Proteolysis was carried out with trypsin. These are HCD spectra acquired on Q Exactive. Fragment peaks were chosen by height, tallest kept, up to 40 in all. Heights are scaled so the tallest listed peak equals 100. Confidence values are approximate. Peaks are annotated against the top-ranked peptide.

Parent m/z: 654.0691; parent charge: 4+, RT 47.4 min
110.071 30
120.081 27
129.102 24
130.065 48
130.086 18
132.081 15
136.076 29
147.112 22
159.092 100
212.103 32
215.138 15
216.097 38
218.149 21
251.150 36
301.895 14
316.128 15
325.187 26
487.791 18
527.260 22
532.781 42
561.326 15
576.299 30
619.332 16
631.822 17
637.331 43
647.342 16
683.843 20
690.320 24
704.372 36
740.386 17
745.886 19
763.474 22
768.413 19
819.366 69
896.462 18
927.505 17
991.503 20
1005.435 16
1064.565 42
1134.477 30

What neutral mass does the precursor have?
2612.247 Da, found by subtracting 1.00728 from the m/z and multiplying the difference by 4.

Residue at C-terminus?
It is lysine (K).

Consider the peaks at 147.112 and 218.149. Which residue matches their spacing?
A difference of 71.037 is observed; it matches alanine (A), residue mass 71.037.

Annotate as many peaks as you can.
- 159.092: imm(W)
- 819.366: b6
- 1064.565: y10
- 532.781: y10 2+
- 216.097: internal SQ
- 251.150: b2
- 110.071: imm(H)
- 1134.477: b8
- 576.299: y11 2+
- 136.076: imm(Y)
- 120.081: imm(F)
- 690.320: b5
- 129.102: y1-H2O
- 527.260: b4
- 147.112: y1
- 218.149: y2
- 683.843: y13 2+
- 768.413: y6
- 130.086: y1-NH3
- 896.462: y8
- 740.386: y14 2+
- 631.822: y12-NH3 2+
- 1005.435: b7
- 316.128: internal EW

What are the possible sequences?
HLFEYEWELSQSPAGAHQWVAK, 99%